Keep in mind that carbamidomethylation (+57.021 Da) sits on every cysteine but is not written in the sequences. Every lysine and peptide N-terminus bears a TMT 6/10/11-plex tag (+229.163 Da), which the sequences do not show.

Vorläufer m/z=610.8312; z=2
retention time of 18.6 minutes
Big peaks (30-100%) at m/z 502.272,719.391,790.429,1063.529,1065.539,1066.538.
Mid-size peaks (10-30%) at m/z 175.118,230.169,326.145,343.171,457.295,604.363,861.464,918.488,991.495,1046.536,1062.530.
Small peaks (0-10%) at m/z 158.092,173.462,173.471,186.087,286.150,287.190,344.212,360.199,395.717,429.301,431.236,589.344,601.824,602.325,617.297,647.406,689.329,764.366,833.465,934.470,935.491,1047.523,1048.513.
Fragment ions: 158.092 = y1-NH3, 175.118 = y1, 186.087 = int. GQ, 230.169 = intact tag, 286.150 = y2-NH3, 287.190 = b1, 343.171 = y3-NH3, 344.212 = b2, 360.199 = y3, 429.301 = a3, 431.236 = y4, 457.295 = b3, 502.272 = y5, 601.824 = parent-H2O^2, 602.325 = parent-H2O^2 13C, 604.363 = b4, 617.297 = y6, 719.391 = b5, 764.366 = y7, 790.429 = b6, 833.465 = a7, 861.464 = b7, 918.488 = b8, 934.470 = y9, 1046.536 = b9
Ranking:
1. GGLFDAAGQR 99%
Mods: only the fixed ones
Elemental formula: C50[13C]4H86N15[15N]O16
Error: -2.8 ppm
Bond coverage: 9 of 9
Source protein: Nicotinate-nucleotide pyrophosphorylase [carboxylating] (CTHT_0014810, G0S1U1)
Species: Chaetomium thermophilum
Order taken from the database: none

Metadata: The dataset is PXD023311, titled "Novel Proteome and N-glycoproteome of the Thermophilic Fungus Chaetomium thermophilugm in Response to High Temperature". In terms of species, the sample is from Thermochaetoides thermophila. The sample: strain: CGMCC 3.17990; material: mycelium; medium: CCM medium; time: 3 days growth; temperature: 30, 50 and 55 °C mixed in one TMT set; fraction: 10. For digestion, trypsin was used. The instrument in this experiment was Q Exactive Plus; ions were fragmented by HCD.